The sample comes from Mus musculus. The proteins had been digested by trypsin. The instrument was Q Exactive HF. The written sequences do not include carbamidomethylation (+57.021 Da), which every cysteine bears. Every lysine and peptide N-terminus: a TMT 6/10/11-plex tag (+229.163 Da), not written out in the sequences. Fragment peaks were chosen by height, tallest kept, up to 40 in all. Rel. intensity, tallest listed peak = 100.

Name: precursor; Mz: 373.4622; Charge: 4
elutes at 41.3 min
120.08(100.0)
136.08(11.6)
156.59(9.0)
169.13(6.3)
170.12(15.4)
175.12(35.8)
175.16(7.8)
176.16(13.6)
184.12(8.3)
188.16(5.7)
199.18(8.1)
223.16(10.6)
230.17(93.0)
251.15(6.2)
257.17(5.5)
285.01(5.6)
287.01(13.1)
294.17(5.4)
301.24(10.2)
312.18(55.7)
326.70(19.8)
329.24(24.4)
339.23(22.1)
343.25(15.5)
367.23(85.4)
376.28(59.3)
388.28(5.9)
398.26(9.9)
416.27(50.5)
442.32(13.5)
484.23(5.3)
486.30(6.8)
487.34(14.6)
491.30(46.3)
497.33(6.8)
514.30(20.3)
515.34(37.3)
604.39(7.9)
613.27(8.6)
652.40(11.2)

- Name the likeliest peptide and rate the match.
  VSVHIIEGDHR
Reliability: 0.99

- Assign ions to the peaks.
  y2^2 at 156.59, y1 at 175.12, intact tag at 230.17, y2-H2O at 294.17, a1 at 301.24, y2 at 312.18, b4^2 at 326.70, b1 at 329.24, a2 at 388.28, b2-H2O at 398.26, b2 at 416.27, y4 at 484.23, a3 at 487.34, b3-H2O at 497.33, b3 at 515.34, y5 at 613.27, b4 at 652.40

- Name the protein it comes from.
  Fatty acid synthase (Fasn, P19096), residues 2465 to 2475.